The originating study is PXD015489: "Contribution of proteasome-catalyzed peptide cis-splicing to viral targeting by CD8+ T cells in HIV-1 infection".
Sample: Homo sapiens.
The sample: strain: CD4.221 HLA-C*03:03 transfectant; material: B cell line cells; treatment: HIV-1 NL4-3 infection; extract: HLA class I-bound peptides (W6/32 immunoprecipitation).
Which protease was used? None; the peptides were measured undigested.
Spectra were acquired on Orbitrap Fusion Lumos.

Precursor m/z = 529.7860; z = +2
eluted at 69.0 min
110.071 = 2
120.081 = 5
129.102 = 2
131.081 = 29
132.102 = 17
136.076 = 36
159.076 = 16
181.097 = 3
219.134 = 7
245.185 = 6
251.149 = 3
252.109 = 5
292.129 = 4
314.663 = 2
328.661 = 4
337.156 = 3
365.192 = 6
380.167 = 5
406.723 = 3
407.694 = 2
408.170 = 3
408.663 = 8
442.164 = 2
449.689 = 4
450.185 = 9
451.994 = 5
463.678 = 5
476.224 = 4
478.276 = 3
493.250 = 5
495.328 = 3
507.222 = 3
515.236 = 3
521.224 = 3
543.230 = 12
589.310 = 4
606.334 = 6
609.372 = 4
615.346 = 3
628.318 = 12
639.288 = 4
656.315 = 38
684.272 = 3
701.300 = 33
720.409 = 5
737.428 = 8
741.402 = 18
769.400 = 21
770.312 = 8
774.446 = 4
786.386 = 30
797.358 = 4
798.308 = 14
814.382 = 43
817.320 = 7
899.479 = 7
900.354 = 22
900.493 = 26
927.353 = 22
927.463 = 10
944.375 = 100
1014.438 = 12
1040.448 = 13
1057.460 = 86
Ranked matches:
- SAYQNHLIL (prob. 99%)
Modified residues: none
Calculated mass: 1057.5556 Da
Precursor mass error: +1.7 ppm
Bond coverage: 7 of 8
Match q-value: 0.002
Neutral mass: 1057.557 Da
Order not fixed by the main ion series: S1-A2
Assignments:
110.071	immonium H
131.081	a2
132.102	y1
136.076	immonium Y
159.076	b2
245.185	y2
365.192	int(NHL)
380.167	int(QNH)
407.694	b7²⁺
478.276	int(NHLI)
493.250	int(QNHL)
495.328	y4
543.230	int(YQNH)
609.372	y5
684.272	b6-NH3
701.300	b6
720.409	y6-NH3
737.428	y6
786.386	a7
797.358	b7-NH3
814.382	b7
900.493	y7
927.463	b8